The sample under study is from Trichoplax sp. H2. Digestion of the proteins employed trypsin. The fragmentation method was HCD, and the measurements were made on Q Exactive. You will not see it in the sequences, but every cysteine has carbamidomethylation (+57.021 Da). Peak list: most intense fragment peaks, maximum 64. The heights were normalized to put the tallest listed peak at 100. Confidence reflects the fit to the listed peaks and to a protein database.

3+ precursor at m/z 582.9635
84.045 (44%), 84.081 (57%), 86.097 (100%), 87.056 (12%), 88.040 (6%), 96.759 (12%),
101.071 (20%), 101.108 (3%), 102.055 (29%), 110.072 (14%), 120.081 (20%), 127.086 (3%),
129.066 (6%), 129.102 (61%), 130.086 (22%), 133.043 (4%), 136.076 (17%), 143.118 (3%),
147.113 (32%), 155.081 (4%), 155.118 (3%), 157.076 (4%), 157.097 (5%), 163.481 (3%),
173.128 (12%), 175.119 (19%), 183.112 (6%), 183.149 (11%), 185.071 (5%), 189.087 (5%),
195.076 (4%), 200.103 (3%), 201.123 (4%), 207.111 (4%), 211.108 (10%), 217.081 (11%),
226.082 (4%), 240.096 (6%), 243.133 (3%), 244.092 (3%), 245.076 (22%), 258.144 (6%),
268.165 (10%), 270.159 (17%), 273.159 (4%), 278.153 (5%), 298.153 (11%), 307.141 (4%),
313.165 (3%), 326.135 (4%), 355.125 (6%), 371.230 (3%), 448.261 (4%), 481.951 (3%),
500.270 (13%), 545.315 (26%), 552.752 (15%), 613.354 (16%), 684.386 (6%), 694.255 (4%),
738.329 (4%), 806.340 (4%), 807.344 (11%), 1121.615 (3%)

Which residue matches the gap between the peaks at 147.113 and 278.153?
Observed difference: 131.040. Matching residue: methionine (M). Residue mass: 131.040.

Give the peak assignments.
- 147.113: y1 +K
- 278.153: y2 +M
- 448.261: y4 +GL
- 545.315: y5 +P
- 273.159: y5^2+
- 258.144: b2 +KE
- 371.230: b3 +I
- 500.270: b4 +E
- 613.354: b5 +I
- 684.386: b6 +A
- 129.102: y1-H2O
- 130.086: y1-NH3
- 101.108: a1
- 268.165: internal PGL
- 84.045: immonium E-H2O
- 84.081: immonium K-NH3
- 86.097: immonium L/I
- 87.056: immonium N
- 101.071: immonium Q
- 102.055: immonium E

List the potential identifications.
KEIEIAQNEM(ox)PGLMK
Probability: 99%

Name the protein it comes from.
Adenosylhomocysteinase (TRIADDRAFT_63278, B3RVD8, Trichoplax adhaerens), residues 20 to 34.